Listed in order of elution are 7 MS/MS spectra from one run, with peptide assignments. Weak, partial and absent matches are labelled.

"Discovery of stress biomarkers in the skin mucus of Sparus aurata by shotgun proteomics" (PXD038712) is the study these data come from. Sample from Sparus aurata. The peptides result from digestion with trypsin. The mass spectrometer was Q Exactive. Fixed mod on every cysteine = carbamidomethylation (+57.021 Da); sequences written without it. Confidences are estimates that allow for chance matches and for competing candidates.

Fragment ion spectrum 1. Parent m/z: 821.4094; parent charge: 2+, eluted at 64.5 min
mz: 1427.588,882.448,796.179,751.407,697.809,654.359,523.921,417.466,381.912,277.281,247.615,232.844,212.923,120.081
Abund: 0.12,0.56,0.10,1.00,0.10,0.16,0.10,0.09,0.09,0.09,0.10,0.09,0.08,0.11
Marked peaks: 654.359 is y6, 751.407 is y7, 882.448 is y8
Top hit: TTLDETVMPPPSTPR - 0.60

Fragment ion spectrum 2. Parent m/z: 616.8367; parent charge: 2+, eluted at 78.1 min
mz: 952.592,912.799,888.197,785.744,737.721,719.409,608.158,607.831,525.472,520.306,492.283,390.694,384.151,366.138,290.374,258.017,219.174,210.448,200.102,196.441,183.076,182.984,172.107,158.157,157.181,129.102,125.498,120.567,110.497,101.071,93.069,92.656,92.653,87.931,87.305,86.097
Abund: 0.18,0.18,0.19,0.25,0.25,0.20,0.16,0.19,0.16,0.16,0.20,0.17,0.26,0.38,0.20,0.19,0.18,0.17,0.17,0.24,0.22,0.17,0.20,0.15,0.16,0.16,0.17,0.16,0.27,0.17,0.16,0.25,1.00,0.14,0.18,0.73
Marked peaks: 86.097 is imm L/I, 101.071 is a1, 129.102 is y1-H2O, 172.107 is a2, 183.076 is b2-NH3, 200.102 is b2, 384.151 is b4-NH3, 492.283 is y4, 607.831 is prec-H2O++, 719.409 is y6
Top hit: QANSLVQTLMK - 0.90
PTMs: none; Intensity explained: 30%; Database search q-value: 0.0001; From protein: Osteoclast-stimulating factor 1 (myo1eb, A0A671UE07)

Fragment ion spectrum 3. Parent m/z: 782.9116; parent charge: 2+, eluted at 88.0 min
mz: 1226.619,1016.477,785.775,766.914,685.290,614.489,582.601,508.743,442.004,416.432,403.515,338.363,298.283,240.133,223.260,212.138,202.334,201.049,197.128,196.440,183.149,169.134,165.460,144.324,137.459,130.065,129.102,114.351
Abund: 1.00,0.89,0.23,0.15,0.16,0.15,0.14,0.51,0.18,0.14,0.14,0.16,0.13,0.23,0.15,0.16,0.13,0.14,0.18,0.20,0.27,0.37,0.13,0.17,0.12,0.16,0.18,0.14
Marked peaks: 169.134 is internal-PV-CO, 197.128 is internal-PV, 212.138 is a3, 240.133 is b3, 508.743 is y9++, 1016.477 is y9, 1226.619 is y11
Top hit: AAPVPLPGWSPSETR - 0.60

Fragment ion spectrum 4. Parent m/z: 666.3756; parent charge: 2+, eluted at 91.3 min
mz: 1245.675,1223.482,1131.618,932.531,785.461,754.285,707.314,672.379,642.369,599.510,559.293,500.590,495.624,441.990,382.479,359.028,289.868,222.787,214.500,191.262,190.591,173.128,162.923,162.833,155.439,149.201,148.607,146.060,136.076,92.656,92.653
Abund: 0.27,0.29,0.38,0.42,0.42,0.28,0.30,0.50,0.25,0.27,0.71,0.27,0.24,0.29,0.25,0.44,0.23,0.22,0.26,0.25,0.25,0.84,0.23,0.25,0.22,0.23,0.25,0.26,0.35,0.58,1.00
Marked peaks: 173.128 is a2, 559.293 is y5, 672.379 is y6, 785.461 is y7, 932.531 is y8, 1131.618 is y10
Top hit: TVAQFLLGQQAR - 0.90
PTMs: none; Intensity explained: 30%; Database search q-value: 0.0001; From protein: Elongation factor Ts, mitochondrial (TSFM, A0A671TIF7)

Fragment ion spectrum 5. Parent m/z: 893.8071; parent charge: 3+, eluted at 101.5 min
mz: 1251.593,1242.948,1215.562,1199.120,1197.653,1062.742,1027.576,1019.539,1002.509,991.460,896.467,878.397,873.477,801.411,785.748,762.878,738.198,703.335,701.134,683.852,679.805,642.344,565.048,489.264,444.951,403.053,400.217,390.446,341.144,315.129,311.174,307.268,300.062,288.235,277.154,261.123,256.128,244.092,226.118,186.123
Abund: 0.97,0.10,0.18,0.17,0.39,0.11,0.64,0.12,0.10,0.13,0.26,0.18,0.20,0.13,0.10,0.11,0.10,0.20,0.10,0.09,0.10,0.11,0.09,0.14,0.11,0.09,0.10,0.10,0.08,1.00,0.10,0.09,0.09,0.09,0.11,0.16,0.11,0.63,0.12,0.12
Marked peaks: 256.128 is b5-H2O++, 400.217 is b4, 642.344 is b6, 873.477 is y8, 896.467 is y16++, 1019.539 is y18++, 1197.653 is y11
Top hit: VGKDELFVLEQSHPQVVLTAANER - 0.60

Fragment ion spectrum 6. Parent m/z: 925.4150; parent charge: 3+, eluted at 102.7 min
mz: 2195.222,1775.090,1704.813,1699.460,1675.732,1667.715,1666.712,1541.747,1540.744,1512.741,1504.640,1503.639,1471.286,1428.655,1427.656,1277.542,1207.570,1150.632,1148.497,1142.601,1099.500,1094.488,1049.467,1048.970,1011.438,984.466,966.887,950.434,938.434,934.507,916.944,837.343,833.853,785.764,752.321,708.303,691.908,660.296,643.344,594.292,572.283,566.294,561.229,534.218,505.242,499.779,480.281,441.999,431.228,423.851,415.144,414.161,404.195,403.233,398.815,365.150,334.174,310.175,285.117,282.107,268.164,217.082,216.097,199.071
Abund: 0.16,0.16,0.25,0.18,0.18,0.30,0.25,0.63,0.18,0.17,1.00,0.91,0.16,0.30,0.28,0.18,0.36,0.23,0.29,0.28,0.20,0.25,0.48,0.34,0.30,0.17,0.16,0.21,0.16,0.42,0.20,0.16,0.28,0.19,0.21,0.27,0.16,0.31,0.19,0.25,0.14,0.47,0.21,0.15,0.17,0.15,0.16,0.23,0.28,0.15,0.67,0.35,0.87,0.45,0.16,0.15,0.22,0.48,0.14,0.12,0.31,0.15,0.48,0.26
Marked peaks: 199.071 is b2-NH3, 216.097 is b2, 268.164 is internal-PLG, 334.174 is internal-LGY, 404.195 is y3, 414.161 is b4-H2O, 415.144 is b4-NH3, 431.228 is internal-PLGY, 505.242 is y4, 561.229 is b5-H2O, 594.292 is internal-PLGYY, 660.296 is b6-H2O, 752.321 is y12++, 833.853 is y13++, 1011.438 is y8, 1048.970 is y17++, 1049.467 is y17++ isotope, 1148.497 is y9, 1277.542 is y10, 1503.639 is y12, 1504.640 is y12 isotope, 1666.712 is y13, 1667.715 is y13 isotope
Top hit: QSTDFVPLGYYPEEHFTEETPCK - 0.90
PTMs: only the fixed ones; Intensity explained: 49%; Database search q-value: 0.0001

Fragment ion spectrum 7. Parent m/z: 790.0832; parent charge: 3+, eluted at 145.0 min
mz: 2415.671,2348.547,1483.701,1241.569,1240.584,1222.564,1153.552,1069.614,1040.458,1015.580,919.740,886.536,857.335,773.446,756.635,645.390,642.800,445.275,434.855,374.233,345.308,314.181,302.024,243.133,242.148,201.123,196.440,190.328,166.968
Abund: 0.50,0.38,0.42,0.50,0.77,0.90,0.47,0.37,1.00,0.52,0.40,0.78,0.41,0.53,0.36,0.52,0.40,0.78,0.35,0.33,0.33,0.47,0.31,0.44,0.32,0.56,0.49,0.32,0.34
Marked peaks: 201.123 is internal-LS, 242.148 is internal-LQ, 243.133 is internal-LE, 314.181 is y3-H2O, 445.275 is y4, 645.390 is y6, 773.446 is y7, 886.536 is y8, 1015.580 is y9, 1040.458 is b9, 1153.552 is b10, 1222.564 is b11-H2O, 1240.584 is b11
Top hit: [Gln->pyro-Glu]-QALESERNELSIELQSLLQGK - 0.90
PTMs: cyclisation to pyroglutamate on the N-terminus; Intensity explained: 56%; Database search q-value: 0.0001; From protein: Myosin-9 (MYH9, A0A671YF00)